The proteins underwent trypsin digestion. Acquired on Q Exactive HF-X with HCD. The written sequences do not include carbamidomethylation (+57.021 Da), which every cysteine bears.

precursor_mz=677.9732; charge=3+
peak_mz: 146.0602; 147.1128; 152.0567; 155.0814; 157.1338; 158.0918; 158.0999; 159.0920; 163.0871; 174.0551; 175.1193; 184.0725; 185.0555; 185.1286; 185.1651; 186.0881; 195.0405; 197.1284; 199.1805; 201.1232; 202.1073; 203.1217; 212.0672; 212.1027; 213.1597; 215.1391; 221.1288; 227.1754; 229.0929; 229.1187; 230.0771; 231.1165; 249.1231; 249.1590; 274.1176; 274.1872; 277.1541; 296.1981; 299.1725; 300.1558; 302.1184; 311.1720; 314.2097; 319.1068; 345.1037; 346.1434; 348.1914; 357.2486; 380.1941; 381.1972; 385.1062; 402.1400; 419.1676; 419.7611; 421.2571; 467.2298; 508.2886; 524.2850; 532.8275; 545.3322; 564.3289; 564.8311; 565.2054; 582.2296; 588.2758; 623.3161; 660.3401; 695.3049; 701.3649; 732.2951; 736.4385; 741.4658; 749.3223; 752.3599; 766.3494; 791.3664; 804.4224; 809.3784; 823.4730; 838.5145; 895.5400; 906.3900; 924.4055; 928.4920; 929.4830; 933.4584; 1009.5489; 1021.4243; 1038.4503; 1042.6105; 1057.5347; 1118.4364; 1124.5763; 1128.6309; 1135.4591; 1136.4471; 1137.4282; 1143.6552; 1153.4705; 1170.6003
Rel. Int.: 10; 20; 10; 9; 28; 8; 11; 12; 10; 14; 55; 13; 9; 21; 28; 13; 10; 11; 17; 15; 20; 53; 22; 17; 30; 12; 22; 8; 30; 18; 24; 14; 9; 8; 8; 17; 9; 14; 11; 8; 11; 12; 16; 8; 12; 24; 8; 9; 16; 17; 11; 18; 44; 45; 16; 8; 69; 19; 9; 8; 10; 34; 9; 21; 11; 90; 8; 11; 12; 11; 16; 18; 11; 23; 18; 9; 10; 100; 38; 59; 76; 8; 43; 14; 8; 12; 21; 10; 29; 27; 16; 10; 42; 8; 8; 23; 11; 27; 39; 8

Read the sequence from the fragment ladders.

The precursor sits at m/z 677.9732 with charge 3+, so the neutral mass is 2030.898 Da.

y series read C-terminus first; origin at water plus a proton (19.018):
y1 175.1193: +156.1015 = R
y2 274.1872: +99.0679 = V
y3 421.2571: +147.0699 = F
y4 508.2886: +87.0315 = S
y5 623.3161: +115.0275 = D
y6 752.3599: +129.0438 = E
y7 809.3784: +57.0185 = G
y8 924.4055: +115.0271 = D
y9 1038.4503: +114.0448 = N
y10 1153.4705: +115.0202 = D
MH+ minus the last y ion: 878.43 = a gap, left open

Take a proton (1.007) as the start and read the b series from the N-terminus:
b2 229.0929: +228.0856 = a gap (could be M + P, or N + N, in either order)
b3 419.1676: +190.0747 = W(+3.99)
b4 582.2296: +163.0620 = Y
b6 766.3494: +184.1198 = a gap (could be A + L/I, in either order)

b 766.3494 plus y 1153.4705 differs from the neutral mass plus two protons by 113.09 = L/I

What the steps support is [228.0856 Da]W(kyn)Y[184.1198 Da]LDNDGEDSFVR; they leave the rest open. Any L could be I.

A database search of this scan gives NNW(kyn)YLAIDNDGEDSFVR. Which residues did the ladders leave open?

NN weighs 228.086, for the gap of 228.0856.
LA weighs 184.121, for the gap of 184.1198.
The whole peptide comes to 2030.897 Da, against 2030.898 measured.

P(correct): 90%
Peak annotations: 809.3784 (y7+) | 623.3161 (y5+) | 508.2886 (y4+) | 175.1193 (y1+) | 419.1676 (b3+) | 924.4055 (y8+) | 1153.4705 (y10+) | 229.0929 (b2+) | 1038.4503 (y9+) | 1136.4471 (y10-NH3+) | 752.3599 (y6+) | 212.0672 (b2-NH3+) | 582.2296 (b4+) | 402.1400 (b3-NH3+) | 766.3494 (b6+) | 274.1872 (y2+) | 421.2571 (y3+) | 345.1037 (int(DND)) | 159.0920 (W immonium) | 749.3223 (b6-NH3+) | 1021.4243 (y9-NH3+) | 565.2054 (b4-NH3+) | 791.3664 (y7-H2O+) | 300.1558 (int(AID)) | 1135.4591 (y10-H2O+) | 906.3900 (y8-H2O+) | 158.0918 (y1-NH3+) | 467.2298 (int(W(kyn)YL)) | 348.1914 (int(YLA))